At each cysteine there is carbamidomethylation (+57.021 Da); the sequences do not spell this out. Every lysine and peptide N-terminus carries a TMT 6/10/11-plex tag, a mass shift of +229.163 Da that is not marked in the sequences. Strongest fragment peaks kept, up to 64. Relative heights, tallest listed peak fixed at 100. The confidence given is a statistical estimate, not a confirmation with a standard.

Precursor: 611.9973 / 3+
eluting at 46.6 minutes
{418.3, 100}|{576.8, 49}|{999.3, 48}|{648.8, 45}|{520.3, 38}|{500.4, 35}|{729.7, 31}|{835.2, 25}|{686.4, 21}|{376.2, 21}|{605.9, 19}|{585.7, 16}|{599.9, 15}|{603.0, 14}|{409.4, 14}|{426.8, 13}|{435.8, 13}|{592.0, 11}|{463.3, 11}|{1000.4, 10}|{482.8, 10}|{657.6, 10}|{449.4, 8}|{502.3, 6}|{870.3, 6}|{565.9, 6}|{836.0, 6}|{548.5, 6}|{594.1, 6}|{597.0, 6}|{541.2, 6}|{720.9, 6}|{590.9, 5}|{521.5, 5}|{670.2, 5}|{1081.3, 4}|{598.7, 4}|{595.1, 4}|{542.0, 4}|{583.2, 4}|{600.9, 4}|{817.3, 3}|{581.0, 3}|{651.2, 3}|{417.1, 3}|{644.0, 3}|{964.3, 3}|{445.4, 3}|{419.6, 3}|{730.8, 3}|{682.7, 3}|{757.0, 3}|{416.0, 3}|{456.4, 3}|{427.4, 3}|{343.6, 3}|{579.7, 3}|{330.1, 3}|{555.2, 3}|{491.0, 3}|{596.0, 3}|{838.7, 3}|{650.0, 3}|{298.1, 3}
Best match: NPTQSLEPSMGSK
Certainty: 0.99
Calculated mass: 1832.9708 Da
Bonds covered: 7 of 12
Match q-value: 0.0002
From protein: Protein FAM171B (Fam171b, Q14CH0)
Protein positions: 479-491
Annotation:
{418.3, 100} (y6^2)|{576.8, 49} (n/a)|{999.3, 48} (b7)|{648.8, 45} (b10-H2O^2)|{520.3, 38} (y3)|{500.4, 35} (b7^2)|{729.7, 31} (b12^2)|{835.2, 25} (y6)|{686.4, 21} (b11^2)|{376.2, 21} (y1)|{605.9, 19} (precursor-H2O^3)|{585.7, 16} (n/a)|{599.9, 15} (n/a)|{603.0, 14} (n/a)|{409.4, 14} (y6-H2O^2)|{426.8, 13} (b6-H2O^2)|{435.8, 13} (b6^2)|{592.0, 11} (b9^2)|{463.3, 11} (y2)|{1000.4, 10} (b7+i)|{482.8, 10} (y7^2)|{657.6, 10} (b10^2)|{449.4, 8} (n/a)|{502.3, 6} (y3-H2O)|{870.3, 6} (b6)|{565.9, 6} (n/a)|{836.0, 6} (y6+i)|{548.5, 6} (n/a)|{594.1, 6} (n/a)|{597.0, 6} (n/a)|{541.2, 6} (n/a)|{720.9, 6} (n/a)|{590.9, 5} (n/a)|{521.5, 5} (y3+i)|{670.2, 5} (b4)|{1081.3, 4} (n/a)|{598.7, 4} (n/a)|{595.1, 4} (n/a)|{542.0, 4} (n/a)|{583.2, 4} (n/a)|{600.9, 4} (n/a)|{817.3, 3} (n/a)|{581.0, 3} (n/a)|{651.2, 3} (y4)|{417.1, 3} (n/a)|{644.0, 3} (n/a)|{964.3, 3} (y7)|{445.4, 3} (n/a)|{419.6, 3} (n/a)|{730.8, 3} (n/a)|{682.7, 3} (n/a)|{757.0, 3} (n/a)|{416.0, 3} (n/a)|{456.4, 3} (n/a)|{427.4, 3} (n/a)|{343.6, 3} (n/a)|{579.7, 3} (n/a)|{330.1, 3} (n/a)|{555.2, 3} (n/a)|{491.0, 3} (n/a)|{596.0, 3} (n/a)|{838.7, 3} (n/a)|{650.0, 3} (n/a)|{298.1, 3} (n/a)

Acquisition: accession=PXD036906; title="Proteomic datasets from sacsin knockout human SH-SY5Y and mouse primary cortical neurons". The sample was prepared from Mus musculus. Proteins were subjected to digestion with trypsin. Note that fragmentation was by CID. Expect fragment mass errors of up to 0.5 m/z.